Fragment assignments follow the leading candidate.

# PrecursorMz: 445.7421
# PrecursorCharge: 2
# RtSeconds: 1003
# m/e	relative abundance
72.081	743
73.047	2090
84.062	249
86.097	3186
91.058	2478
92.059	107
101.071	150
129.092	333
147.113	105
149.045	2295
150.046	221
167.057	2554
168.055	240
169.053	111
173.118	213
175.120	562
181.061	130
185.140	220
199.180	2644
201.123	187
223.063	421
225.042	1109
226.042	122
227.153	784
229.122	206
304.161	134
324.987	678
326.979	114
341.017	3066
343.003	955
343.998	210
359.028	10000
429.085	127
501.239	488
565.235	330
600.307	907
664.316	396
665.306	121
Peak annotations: 175.120 y_1 +R, 304.161 y_2 +E, 565.235 y_5 +GGM(+15.99), 664.316 y_6 +V, 501.239 y_5-CH4SO, 600.307 y_6-CH4SO, 199.180 a_2, 72.081 V immonium, 86.097 L/I immonium
First choice: LIVGGM(+15.99)ER
Match confidence: secure
Other contenders: none close
Molecular formula: C37H67N11O12S
Precursor error: +0.6 ppm
Share of listed intensity explained: 24%

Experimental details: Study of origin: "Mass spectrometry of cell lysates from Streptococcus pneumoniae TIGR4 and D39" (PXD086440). Species in the dataset: Streptococcus pneumoniae TIGR4 and Streptococcus pneumoniae D39. Sample details: strain: TIGR4; genotype: wild type; material: cell lysate; extract: size-exclusion fractions 4-5, >10 kDa, SDS-PAGE band. Proteolysis was carried out with trypsin. Recorded on Q Exactive HF.